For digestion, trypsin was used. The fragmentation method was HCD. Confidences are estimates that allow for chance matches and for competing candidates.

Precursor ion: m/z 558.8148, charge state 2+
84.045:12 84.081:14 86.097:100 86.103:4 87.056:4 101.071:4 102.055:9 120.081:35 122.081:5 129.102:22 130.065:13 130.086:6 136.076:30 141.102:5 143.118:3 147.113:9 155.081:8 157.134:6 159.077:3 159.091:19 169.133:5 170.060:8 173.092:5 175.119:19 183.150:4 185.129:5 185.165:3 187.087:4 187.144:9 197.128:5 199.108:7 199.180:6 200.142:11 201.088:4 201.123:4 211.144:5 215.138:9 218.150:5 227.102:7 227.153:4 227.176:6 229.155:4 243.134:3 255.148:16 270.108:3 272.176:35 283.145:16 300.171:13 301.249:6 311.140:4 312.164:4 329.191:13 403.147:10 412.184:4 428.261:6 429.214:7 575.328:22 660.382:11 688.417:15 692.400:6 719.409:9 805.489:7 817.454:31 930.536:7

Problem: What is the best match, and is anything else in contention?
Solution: WLEIFVPGR 0.99

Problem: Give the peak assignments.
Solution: imm. L/I at 86.097 | a2 at 272.176 | imm. F at 120.081 | y7 at 817.454 | y5 at 575.328 | imm. W at 159.091 | y1 at 175.119 | y6 at 688.417 | b2 at 300.171 | y3 at 329.191 | imm. E-H2O at 84.045 | LE-CO internal at 215.138 | imm. E at 102.055 | PG internal at 155.081 | y8 at 930.536 | b3 at 429.214 | y4 at 428.261 | VP-CO internal at 169.133 | VP internal at 197.128 | y3-NH3 at 312.164 | LE internal at 243.134

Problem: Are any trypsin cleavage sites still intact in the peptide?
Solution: No missed cleavages.

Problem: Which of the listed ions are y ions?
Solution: y1, y3, y4, y5, y6, y7 and y8.